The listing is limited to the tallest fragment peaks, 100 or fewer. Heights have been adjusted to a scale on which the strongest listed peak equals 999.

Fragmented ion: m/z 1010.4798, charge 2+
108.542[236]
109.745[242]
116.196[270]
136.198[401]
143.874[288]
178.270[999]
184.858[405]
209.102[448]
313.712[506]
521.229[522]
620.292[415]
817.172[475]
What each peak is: b(2) at 209.102, y(4) at 521.229
Proposed sequence: HAPM(+15.99)ISDEIYNIVMENK
Reliability: 45%
Other possibilities: HAPMISDEIYNIVM(+15.99)ENK (prob. 15%)

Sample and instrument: Conditions of this sample: organism: Saccharomyces cerevisiae. Proteins were digested with trypsin. Frag. method: HCD.